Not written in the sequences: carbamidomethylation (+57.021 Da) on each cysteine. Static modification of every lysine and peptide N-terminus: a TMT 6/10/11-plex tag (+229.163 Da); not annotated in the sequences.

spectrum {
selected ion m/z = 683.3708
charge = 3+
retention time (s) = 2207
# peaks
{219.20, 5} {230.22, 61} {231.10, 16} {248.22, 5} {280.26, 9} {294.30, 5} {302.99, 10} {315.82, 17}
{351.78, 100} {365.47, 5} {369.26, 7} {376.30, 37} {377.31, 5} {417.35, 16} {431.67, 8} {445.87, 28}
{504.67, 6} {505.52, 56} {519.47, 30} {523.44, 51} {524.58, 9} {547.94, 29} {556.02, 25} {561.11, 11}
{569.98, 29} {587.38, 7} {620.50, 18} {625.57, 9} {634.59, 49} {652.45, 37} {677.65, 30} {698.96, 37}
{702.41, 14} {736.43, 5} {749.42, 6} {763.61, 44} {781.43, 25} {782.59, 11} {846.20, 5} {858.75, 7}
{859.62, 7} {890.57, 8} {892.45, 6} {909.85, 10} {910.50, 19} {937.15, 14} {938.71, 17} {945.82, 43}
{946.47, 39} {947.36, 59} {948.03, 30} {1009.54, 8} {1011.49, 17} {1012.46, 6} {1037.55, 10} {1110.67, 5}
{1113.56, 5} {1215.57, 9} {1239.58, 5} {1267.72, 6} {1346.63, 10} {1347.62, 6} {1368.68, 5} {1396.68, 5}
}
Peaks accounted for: 376.30: y1+, 523.44: y2+, 652.45: y3+, 781.43: y4+, 910.50: y5+, 1011.49: y6+, 1215.57: y8+, 1346.63: y9+, 587.38: b1+, 294.30: b1++, 702.41: b2+, 351.78: b2++, 417.35: b3++, 890.57: b4+, 445.87: b4++, 1037.55: b5+, 519.47: b5++, 569.98: b6++, 1267.72: b7+, 634.59: b7++, 1396.68: b8+, 698.96: b8++, 763.61: b9++, 892.45: y5-H2O+, 561.11: b6-H2O++, 625.57: b7-H2O++, 677.65: parent-H2O+++, 377.31: y1+ 13C, 524.58: y2+ 13C, 782.59: y4+ 13C, 1012.46: y6+ 13C, 1347.62: y9+ 13C
Putative peptide: KDMGFTEEEFK (confident)
Modifications: only the fixed ones
Molecular formula: C84[13C]12H149N16[15N]3O27S
Backbone bonds with an ion: 10 of 10
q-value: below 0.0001
Protein: Adenosine deaminase (Ada, P03958)
Measured neutral mass: 2047.091 Da
Order taken from the database: none

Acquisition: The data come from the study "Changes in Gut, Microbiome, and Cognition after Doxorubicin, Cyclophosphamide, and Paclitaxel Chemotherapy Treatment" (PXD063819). Organism(s): Mus musculus. The enzyme used for digestion was trypsin. The data come from Orbitrap Eclipse. Expect fragment mass errors of up to 0.5 m/z.